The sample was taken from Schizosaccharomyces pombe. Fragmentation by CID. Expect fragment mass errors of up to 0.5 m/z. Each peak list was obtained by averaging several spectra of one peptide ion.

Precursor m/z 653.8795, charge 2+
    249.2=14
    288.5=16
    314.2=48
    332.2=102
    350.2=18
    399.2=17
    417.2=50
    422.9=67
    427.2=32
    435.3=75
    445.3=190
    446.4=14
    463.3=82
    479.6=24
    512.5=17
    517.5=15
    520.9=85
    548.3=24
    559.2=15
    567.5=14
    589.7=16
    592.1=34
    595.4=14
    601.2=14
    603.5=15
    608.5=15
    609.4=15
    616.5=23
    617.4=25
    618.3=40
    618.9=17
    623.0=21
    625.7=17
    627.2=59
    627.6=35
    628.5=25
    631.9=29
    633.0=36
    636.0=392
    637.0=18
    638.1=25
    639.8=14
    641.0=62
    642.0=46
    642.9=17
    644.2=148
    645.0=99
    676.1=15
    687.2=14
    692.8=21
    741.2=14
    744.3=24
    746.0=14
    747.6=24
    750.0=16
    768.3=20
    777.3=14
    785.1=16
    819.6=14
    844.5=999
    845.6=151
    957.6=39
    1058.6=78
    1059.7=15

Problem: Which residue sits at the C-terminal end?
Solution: Arginine, written R.

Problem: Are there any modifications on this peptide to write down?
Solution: No, none.

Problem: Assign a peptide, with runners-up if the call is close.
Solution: {"FTTIPAQLFIR": "99%"}

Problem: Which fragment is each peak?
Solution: y_4 = 548.3, y_6 = 747.6, y_7 = 844.5, y_7^2 = 422.9, y_8 = 957.6, y_9 = 1058.6, b_4 = 463.3, y_3-18 = 417.2, y_9-18^2 = 520.9, b_3-18 = 332.2, b_4-18 = 445.3, b_4-18 13C = 446.4, y_7 13C = 845.6, y_9 13C = 1059.7

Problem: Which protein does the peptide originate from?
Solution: Probable NADPH:adrenodoxin oxidoreductase, mitochondrial (arh1, O59710), residues 323 to 333.

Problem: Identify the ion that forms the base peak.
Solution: The peak at m/z 844.5 is assigned to y_7, which represents the last 7 residues (PAQLFIR), charge 1+.

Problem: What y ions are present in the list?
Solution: y4, y6, y7, y8 and y9.